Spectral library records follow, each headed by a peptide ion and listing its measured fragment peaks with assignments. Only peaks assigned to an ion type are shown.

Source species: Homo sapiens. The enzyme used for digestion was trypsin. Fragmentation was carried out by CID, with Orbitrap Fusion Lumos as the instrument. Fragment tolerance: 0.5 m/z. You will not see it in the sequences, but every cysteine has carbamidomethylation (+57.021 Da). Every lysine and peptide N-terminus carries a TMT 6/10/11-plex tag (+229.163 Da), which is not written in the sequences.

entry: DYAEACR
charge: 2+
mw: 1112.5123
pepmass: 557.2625
| m/e | rel. int. | Annotation |
| ---: | ---: | ---: |
| 175.2 | 7 | y_1 |
| 318.2 | 9 | y_2-NH3 |
| 335.3 | 3 | y_2 |
| 345.2 | 33 | b_1 |
| 389.2 | 9 | y_3-NH3 |
| 390.2 | 3 | y_3-NH3 13C |
| 406.2 | 59 | y_3 |
| 480.3 | 3 | a_2 |
| 508.3 | 8 | b_2 |
| 535.3 | 9 | y_4 |
| 548.4 | 45 | precursor-H2O^2+ |
| 551.3 | 6 | a_3 |
| 579.3 | 20 | b_3 |
| 606.4 | 10 | y_5 |
| 680.4 | 5 | a_4 |
| 708.4 | 100 | b_4 |
| 709.5 | 8 | b_4 13C |
| 769.4 | 46 | y_6 |
| 770.4 | 6 | y_6 13C |
| 779.4 | 48 | b_5 |
| 780.4 | 3 | b_5 13C |
| 939.5 | 34 | b_6 |
| 940.3 | 3 | b_6 13C |
//
How sure: firm, 99%

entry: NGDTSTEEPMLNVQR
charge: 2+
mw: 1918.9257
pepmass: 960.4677
| m/e | rel. int. | Annotation |
| ---: | ---: | ---: |
| 344.2 | 14 | b_1 |
| 516.3 | 100 | y_4 or b_3 |
| 617.4 | 13 | b_4 |
| 704.4 | 15 | b_5 |
| 805.5 | 14 | b_6 |
| 806.5 | 8 | b_6 13C |
| 840.5 | 16 | y_7-NH3 |
| 857.5 | 94 | y_7 |
| 916.5 | 11 | b_7-H2O |
| 934.5 | 46 | b_7 |
| 969.5 | 9 | y_8-NH3 |
| 986.5 | 28 | y_8 |
| 1035.6 | 9 | a_8 |
| 1063.5 | 94 | b_8 |
| 1115.6 | 12 | y_9 |
| 1116.6 | 9 | y_9 13C |
| 1216.6 | 13 | y_10 |
| 1291.6 | 17 | b_10 |
| 1292.5 | 12 | b_10 13C |
| 1303.7 | 15 | y_11 |
| 1404.8 | 88 | y_12 |
| 1502.7 | 12 | y_13-NH3 |
| 1519.7 | 18 | y_13 |
| 1745.7 | 9 | b_14 |
//
How sure: firm, 99%